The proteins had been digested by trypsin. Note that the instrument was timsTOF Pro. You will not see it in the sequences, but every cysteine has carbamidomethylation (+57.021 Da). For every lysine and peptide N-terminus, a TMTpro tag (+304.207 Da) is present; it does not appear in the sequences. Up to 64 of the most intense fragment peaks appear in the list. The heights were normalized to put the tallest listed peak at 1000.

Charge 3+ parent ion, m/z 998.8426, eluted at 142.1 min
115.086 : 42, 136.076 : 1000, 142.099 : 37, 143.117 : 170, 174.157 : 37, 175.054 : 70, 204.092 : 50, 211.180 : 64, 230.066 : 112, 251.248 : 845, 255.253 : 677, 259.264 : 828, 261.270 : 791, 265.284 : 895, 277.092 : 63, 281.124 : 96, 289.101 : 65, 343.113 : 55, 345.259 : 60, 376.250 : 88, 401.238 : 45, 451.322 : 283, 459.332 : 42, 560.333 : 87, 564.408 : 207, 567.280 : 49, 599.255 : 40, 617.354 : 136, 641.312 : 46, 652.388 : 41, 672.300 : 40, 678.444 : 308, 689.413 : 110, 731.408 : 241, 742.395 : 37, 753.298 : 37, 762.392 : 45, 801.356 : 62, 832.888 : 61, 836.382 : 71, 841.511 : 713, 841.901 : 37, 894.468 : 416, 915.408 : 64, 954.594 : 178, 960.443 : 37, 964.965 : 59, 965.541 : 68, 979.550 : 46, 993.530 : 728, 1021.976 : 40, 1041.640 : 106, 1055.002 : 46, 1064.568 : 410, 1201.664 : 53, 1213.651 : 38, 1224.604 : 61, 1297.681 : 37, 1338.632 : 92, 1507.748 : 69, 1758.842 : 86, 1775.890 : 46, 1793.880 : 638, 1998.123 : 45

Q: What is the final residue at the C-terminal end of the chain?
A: Lysine, written K.

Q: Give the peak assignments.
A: 451.32 -> y1 +K; 564.41 -> y2 +L; 678.44 -> y3 +N; 841.51 -> y4 +Y; 954.59 -> y5 +I; 1041.64 -> y6 +S; 1201.66 -> y7 +C; 376.25 -> b1 +A; 560.33 -> b3 +PS; 617.35 -> b4 +G; 731.41 -> b5 +N; 894.47 -> b6 +Y; 993.53 -> b7 +V; 1064.57 -> b8 +A; 1224.60 -> b9 +C; 1338.63 -> b11 +GG; 1793.88 -> b15; 1775.89 -> b15-H2O; 965.54 -> a7; 136.08 -> imm. Y

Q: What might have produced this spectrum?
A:
1) APSGNYVACGGLDNICSIYNLK (firm)

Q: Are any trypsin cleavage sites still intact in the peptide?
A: None were missed.